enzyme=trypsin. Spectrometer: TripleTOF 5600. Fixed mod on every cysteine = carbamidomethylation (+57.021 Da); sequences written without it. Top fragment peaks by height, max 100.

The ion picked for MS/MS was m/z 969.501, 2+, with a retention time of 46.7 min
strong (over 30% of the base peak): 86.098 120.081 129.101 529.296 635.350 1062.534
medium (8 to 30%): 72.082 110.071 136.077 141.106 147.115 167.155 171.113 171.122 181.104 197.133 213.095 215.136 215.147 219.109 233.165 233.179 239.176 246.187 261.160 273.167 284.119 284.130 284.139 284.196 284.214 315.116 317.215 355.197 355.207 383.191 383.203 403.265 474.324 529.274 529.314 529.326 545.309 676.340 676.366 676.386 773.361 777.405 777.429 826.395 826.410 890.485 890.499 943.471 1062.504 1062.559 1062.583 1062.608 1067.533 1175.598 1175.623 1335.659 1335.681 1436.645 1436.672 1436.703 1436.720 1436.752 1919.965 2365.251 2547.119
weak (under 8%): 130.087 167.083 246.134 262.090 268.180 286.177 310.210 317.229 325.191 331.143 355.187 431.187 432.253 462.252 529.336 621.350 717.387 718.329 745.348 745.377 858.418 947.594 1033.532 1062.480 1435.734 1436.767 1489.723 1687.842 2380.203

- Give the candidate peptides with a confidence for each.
  IGLFATCLGDTLFPDAVK
Reliability: high

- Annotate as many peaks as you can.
  529.296 y5, 86.098 imm L/I, 120.081 imm F, 129.101 y1-H2O, 147.115 y1, 676.366 y6, 317.215 y3, 1175.623 y11, 171.113 b2, 1436.703 y13, 284.196 b3, 1062.559 y10, 72.082 imm V, 1335.659 y12, 383.191 internal-PDAV, 890.499 y8, 331.143 internal-CLG, 130.087 y1-NH3, 745.377 b7-H2O, 1489.723 y14-H2O, 432.253 y4

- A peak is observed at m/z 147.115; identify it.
  m/z 147.115 represents y1, namely the last residue (K), charge 1+.

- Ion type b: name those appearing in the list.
  b2 and b3.

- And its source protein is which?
  Predicted L-lactate dehydrogenase, Fe-S oxidoreductase subunit YkgE (SGL43_02951, A0ABN8V3L6), residues 3 to 20; it is shared, with other genes numbering 1.

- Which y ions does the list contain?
  y1, y3, y4, y5, y6, y8, y10, y11, y12 and y13.